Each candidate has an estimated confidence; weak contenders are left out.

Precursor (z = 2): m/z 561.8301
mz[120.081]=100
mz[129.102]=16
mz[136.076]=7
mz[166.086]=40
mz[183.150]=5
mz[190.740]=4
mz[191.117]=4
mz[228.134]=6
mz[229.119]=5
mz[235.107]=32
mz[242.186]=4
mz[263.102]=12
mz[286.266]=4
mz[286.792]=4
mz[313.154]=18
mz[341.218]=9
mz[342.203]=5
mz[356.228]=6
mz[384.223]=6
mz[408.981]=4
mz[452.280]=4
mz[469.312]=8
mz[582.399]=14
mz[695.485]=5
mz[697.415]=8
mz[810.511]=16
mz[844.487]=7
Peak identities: y1 +F = 166.086 | y2 +F = 313.154 | b2 +LK = 242.186 | b3 +N = 356.228 | b4 +L = 469.312 | b5 +L = 582.399 | b6 +I = 695.485 | b7 +D = 810.511 | int NL = 228.134 | int ID = 229.119 | int DF-CO = 235.107 | int DF = 263.102 | int NLL = 341.218 | int LID = 342.203 | imm. F = 120.081
Match: LKNLLIDFF
Match probability: 0.99
Other candidates: -
PTMs: none
Formula: C56H87N11O13
Matched intensity: 79%
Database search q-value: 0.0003

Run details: Species sampled: Cricetulus griseus. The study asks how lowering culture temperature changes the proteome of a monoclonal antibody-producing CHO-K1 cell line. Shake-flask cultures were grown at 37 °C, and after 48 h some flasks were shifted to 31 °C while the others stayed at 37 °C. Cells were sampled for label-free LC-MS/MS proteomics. Sample conditions: strain: CHO-K1 (monoclonal antibody producing); material: cells; medium: SFM-II; treatment: 37 °C (no shift). The protein sample was treated with trypsin for digestion. Mass spectrometer: Orbitrap Eclipse. Fragmentation method: HCD.